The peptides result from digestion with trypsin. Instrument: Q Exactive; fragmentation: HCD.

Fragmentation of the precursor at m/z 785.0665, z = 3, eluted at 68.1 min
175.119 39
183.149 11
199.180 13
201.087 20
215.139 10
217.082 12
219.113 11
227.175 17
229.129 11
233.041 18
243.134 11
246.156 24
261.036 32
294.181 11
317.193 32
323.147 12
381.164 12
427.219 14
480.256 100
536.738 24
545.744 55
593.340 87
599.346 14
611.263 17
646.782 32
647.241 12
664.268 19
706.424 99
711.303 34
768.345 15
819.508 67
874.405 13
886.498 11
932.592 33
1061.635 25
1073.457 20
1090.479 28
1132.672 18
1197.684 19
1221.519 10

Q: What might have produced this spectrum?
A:
1) QGHPDEPLTDMAELLLLYAAR: 99%

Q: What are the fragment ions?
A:
m/z 480.256: y4+
m/z 706.424: y6+
m/z 593.340: y5+
m/z 819.508: y7+
m/z 545.744: b10++
m/z 175.119: y1+
m/z 711.303: b13++
m/z 932.592: y8+
m/z 646.782: b12++
m/z 317.193: y3+
m/z 1090.479: b10+
m/z 1061.635: y9+
m/z 536.738: b10-H2O++
m/z 246.156: y2+
m/z 201.087: internal AE
m/z 1073.457: b10-NH3+
m/z 664.268: b6+
m/z 1132.672: y10+
m/z 227.175: internal LL
m/z 611.263: b11++
m/z 427.219: internal PLTD
m/z 874.405: b8+
m/z 199.180: internal LL-CO
m/z 323.147: b3+
m/z 647.241: b6-NH3+
m/z 217.082: internal TD
m/z 381.164: b7++
m/z 243.134: internal EL
m/z 229.129: y2-NH3+
m/z 215.139: internal LT
m/z 1221.519: b11+

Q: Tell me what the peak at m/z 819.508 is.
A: m/z: 819.508 | Ion: y7+ | Description: the last 7 residues (LLLYAAR), charge 1+